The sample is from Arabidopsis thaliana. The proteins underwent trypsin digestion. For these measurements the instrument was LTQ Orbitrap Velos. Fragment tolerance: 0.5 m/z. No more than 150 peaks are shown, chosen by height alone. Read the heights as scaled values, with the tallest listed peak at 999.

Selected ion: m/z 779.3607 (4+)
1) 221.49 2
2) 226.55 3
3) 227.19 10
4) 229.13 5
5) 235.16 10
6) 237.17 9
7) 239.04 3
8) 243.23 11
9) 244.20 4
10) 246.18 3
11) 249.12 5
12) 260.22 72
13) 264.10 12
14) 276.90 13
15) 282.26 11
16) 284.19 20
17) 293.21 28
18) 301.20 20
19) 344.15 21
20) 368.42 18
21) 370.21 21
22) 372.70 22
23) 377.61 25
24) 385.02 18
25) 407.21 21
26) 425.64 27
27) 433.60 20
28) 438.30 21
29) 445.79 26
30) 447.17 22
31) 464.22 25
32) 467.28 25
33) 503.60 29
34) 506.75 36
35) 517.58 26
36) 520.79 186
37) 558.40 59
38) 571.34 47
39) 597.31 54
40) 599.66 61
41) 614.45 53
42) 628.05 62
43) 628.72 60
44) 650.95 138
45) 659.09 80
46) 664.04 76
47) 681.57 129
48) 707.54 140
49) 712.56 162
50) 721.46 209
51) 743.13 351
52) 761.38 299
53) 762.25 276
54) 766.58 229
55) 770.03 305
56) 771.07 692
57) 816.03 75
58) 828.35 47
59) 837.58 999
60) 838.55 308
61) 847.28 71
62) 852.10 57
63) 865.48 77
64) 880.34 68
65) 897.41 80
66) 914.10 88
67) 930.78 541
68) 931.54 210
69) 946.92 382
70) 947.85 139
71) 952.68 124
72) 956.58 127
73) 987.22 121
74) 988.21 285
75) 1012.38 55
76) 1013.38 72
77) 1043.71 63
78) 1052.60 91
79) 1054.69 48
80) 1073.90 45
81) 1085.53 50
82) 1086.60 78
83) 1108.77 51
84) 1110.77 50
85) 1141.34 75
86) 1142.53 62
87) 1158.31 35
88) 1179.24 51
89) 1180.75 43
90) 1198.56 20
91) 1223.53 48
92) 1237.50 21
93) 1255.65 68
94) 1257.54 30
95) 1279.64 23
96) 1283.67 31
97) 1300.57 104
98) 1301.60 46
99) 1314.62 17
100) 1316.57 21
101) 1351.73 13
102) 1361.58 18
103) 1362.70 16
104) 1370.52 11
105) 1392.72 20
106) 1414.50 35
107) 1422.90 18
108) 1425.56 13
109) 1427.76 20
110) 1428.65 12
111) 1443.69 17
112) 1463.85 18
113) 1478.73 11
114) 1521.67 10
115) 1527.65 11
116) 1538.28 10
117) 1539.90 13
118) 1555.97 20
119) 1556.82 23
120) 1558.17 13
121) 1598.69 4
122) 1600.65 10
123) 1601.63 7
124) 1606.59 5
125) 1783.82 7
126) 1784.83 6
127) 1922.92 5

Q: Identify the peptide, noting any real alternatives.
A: TFKYEIDDENWNPTYLSDEHLEDLK (99%)

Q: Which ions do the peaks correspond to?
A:
260.22	y2+
506.75	b8++
520.79	y13+++
571.34	b9++
659.09	y16+++
681.57	y11++
712.56	b11-H2O++
721.46	b11++
837.58	y14++
865.48	y7-H2O+
880.34	b7-NH3+
897.41	b7+
930.78	y15++
952.68	b23+++
956.58	y23+++
987.22	y16++
1012.38	b8+
1085.53	y9+
1141.34	b9+
1142.53	b9+ isotope
1198.56	y10+
1223.53	y20++
1237.50	b10-H2O+
1255.65	b10+

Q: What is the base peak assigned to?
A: m/z 837.58 = y14++; the last 14 residues (NPTYLSDEHLEDLK), charge 2+.

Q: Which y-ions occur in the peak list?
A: y2, y9, y10, y11, y13, y14, y15, y16, y20 and y23.

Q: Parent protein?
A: DNA-directed RNA polymerase II subunit RPB1 (NRPB1, P18616), residues 915 to 939; number of other genes with the same peptide: 1.

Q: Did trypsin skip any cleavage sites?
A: Uncut after K3; total 1.